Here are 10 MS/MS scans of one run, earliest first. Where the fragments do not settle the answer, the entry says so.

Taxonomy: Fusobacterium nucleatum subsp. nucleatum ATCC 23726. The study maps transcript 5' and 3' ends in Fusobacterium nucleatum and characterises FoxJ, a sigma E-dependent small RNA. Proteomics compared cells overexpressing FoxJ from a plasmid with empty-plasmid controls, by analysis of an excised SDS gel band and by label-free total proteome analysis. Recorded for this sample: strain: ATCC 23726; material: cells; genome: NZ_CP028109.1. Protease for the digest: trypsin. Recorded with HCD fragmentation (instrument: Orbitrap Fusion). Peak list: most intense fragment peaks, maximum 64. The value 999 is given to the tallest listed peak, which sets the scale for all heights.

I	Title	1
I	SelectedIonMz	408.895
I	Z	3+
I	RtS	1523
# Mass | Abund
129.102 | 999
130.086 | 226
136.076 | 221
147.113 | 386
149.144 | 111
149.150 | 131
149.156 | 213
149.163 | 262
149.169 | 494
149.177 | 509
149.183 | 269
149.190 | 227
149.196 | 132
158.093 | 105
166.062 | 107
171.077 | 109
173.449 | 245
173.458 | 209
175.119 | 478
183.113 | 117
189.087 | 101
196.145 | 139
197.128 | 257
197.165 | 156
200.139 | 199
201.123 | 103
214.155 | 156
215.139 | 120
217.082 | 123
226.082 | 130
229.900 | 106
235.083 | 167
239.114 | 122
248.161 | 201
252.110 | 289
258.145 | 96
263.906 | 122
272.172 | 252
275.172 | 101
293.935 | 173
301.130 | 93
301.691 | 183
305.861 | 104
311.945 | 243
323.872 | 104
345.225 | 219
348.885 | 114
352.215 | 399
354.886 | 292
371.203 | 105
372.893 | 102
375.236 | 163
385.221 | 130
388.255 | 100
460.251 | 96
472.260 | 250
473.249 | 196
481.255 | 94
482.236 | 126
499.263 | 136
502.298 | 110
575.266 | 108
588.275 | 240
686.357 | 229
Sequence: KIENQLNHTK (leaning, 80%)
Precursor neutral mass: 1223.663 Da
Assigned peaks:
147.113: y1
248.161: y2
385.221: y3
499.263: y4
129.102: y1-18
130.086: y1-17
481.255: y4-18
482.236: y4-17

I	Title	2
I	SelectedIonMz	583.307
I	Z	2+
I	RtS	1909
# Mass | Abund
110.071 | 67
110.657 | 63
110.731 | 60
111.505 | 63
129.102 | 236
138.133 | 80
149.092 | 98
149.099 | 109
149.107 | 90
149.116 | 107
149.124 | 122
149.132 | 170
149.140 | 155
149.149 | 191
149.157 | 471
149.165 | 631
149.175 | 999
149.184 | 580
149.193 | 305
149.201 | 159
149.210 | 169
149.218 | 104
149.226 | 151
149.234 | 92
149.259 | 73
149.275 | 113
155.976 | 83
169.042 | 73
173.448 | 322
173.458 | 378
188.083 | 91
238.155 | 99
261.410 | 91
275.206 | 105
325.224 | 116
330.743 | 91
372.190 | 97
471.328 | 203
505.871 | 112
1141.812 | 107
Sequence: unidentified
Precursor neutral mass: 1164.599 Da

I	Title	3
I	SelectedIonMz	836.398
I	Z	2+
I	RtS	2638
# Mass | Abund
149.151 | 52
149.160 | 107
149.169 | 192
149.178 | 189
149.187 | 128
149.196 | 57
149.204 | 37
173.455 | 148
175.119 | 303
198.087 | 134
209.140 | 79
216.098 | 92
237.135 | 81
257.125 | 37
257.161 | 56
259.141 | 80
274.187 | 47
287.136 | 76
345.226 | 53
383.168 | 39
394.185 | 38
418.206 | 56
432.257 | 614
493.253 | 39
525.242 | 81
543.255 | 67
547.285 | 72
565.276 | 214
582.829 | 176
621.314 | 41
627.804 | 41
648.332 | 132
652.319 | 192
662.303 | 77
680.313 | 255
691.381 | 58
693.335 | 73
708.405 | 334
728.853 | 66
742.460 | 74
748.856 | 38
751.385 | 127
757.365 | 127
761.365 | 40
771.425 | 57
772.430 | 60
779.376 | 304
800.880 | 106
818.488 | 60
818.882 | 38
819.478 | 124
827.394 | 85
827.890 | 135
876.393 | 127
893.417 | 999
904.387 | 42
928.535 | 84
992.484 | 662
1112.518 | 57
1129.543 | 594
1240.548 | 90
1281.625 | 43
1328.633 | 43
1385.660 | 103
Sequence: no reliable match
Precursor neutral mass: 1670.781 Da

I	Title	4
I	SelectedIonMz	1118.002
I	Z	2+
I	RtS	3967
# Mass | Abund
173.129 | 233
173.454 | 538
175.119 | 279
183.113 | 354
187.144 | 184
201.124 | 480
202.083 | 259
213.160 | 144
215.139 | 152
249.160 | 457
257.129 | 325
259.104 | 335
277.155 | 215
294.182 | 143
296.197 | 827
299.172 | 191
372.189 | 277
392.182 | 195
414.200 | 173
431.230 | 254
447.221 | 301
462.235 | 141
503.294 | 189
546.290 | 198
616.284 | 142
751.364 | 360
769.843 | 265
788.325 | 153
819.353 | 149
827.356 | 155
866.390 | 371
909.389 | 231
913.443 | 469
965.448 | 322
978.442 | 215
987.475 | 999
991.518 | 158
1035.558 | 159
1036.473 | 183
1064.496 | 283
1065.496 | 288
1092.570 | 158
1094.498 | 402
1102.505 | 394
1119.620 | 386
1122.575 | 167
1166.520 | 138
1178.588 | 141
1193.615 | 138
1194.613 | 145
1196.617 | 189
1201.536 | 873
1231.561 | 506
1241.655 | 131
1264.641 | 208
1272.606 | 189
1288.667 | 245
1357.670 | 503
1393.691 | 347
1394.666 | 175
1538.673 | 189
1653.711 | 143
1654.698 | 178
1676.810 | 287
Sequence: no confident match
Precursor neutral mass: 2233.989 Da

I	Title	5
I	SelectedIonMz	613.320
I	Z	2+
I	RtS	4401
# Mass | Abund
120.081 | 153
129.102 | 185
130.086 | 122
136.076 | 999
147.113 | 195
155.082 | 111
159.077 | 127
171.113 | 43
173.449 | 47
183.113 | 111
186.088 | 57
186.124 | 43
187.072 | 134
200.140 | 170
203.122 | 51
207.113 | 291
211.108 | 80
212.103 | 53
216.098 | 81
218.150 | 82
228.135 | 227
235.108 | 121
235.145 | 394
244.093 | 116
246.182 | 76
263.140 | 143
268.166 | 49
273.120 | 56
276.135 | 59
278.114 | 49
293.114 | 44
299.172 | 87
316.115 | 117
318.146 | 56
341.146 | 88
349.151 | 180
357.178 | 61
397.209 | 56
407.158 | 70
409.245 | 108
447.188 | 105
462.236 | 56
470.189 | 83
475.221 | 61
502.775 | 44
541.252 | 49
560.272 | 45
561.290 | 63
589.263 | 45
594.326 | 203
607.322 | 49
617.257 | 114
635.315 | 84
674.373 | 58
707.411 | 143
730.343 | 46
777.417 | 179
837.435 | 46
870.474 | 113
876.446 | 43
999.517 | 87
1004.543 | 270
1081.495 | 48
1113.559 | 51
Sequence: no peptide assigned
Precursor neutral mass: 1224.625 Da
A peptide near this m/z would explain some peaks: INEYLGQYVK [z=2] - y1 147.113, b2 228.135, y2 246.182, b3 357.178, y3 409.245, y5 594.326, y6 707.411, y7 870.474, y8 999.517, y9 1113.559

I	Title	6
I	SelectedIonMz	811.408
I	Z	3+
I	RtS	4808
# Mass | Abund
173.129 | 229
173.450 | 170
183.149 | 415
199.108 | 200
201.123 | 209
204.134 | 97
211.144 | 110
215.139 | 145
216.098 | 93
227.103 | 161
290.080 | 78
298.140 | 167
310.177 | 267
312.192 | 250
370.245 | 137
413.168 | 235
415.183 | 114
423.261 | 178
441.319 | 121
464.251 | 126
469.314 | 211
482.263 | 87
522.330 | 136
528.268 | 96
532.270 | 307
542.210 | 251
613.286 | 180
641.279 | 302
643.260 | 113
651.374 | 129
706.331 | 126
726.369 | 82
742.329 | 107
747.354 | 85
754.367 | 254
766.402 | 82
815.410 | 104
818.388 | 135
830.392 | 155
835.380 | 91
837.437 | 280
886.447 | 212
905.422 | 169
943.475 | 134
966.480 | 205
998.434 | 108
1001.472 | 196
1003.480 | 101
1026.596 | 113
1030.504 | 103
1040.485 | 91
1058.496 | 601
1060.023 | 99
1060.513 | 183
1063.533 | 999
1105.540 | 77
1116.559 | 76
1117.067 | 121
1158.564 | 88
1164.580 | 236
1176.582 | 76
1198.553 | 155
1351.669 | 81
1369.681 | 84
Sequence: unassigned
Precursor neutral mass: 2431.202 Da
A peptide near this m/z would explain some peaks: KIESNEEISQVASISAGDEEIGK [z=3] - y2 204.134, y7 747.354, y8 818.388, b7 830.392, y9 905.422, b8 943.475, b9 1030.504, y11 1105.540, b10 1158.564, y12 1176.582

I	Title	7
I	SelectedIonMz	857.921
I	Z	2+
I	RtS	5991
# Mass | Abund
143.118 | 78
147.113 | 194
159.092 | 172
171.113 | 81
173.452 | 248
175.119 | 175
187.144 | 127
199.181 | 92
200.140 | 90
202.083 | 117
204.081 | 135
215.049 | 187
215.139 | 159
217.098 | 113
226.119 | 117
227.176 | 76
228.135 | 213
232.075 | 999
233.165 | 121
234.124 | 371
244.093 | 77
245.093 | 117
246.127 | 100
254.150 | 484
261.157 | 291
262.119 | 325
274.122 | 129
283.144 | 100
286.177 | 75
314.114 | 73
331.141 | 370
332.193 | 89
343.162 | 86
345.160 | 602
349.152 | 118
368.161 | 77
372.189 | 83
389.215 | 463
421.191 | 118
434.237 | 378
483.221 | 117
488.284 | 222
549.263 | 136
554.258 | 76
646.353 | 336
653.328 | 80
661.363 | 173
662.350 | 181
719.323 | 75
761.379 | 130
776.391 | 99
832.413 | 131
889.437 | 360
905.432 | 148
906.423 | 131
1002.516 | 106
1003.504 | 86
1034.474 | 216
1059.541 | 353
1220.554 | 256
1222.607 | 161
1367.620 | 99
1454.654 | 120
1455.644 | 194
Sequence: unassigned
Precursor neutral mass: 1713.827 Da
A peptide near this m/z would explain some peaks: AC[Carbamidomethyl]LFYGLGADGTVGANK [z=2] - y1 147.113, b2 232.075, y2 261.157, y3 332.193, b3 345.160, y4 389.215, y5 488.284, y7 646.353, y8 761.379, y9 832.413, y10 889.437, y11 1002.516, y12 1059.541, y13 1222.607

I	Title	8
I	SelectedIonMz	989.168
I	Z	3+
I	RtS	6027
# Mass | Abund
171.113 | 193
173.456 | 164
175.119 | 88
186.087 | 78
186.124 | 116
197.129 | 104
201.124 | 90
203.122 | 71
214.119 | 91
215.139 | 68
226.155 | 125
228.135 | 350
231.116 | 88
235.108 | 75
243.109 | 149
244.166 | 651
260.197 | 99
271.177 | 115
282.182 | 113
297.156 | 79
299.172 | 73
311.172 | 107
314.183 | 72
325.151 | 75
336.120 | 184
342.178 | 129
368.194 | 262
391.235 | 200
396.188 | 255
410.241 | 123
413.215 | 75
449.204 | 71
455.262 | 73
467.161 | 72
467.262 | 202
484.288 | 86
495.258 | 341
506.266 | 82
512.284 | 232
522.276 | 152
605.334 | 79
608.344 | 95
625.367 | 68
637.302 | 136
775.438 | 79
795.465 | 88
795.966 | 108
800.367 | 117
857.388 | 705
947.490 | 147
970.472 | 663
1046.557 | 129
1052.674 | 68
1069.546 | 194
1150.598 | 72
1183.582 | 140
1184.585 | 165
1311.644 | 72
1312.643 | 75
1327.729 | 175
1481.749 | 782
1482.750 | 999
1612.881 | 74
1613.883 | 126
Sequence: no reliable match
Precursor neutral mass: 2964.482 Da

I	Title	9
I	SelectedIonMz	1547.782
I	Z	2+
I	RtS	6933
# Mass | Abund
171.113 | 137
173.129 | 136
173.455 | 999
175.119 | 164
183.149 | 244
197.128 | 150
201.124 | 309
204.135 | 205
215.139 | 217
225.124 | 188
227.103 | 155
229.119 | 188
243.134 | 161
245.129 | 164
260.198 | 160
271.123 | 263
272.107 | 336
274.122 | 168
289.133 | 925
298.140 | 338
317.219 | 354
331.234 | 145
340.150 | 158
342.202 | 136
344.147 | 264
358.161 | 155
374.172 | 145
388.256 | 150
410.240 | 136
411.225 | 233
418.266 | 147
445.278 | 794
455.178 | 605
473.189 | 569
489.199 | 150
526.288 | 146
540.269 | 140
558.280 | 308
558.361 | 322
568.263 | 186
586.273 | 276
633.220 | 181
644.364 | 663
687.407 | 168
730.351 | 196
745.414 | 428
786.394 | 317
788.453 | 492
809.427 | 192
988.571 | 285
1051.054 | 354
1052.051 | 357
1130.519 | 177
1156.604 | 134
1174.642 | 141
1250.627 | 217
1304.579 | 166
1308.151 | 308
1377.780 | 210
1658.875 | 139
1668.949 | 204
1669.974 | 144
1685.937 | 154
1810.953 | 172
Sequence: no peptide assigned
Precursor neutral mass: 3093.549 Da

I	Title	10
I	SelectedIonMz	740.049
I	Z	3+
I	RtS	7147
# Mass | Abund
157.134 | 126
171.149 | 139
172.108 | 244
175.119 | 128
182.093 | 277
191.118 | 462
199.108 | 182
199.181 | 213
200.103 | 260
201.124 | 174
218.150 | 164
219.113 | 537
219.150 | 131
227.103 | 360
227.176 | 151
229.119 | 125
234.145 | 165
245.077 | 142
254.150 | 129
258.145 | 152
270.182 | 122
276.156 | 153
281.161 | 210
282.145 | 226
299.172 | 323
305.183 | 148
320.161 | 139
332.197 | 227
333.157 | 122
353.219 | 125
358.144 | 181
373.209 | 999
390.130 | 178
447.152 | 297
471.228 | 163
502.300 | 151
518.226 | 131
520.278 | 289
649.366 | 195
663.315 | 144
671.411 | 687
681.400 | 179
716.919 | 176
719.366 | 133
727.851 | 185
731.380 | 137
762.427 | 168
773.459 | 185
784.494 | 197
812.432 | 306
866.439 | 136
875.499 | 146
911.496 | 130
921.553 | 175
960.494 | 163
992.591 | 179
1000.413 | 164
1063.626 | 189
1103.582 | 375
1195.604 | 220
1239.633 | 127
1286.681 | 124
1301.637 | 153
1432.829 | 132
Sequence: QAVVFTFANHPMEILFPEK (fairly confident, 90%)
Formula: C105H156N24O27S | Backbone bonds with an ion: 6 of 18 | Precursor neutral mass: 2217.125 Da
Assigned peaks:
276.156: y2
373.209: y3
520.278: y4
1103.582: y9
960.494: y16^2
200.103: b2
299.172: b3
258.145: y2-18
182.093: b2-18
281.161: b3-18
282.145: b3-17
727.851: b13-18^2
172.108: a2
270.182: AVV internal
320.161: TFA internal
333.157: FAN internal
358.144: PME internal
471.228: PMEI internal
731.380: PMEILF internal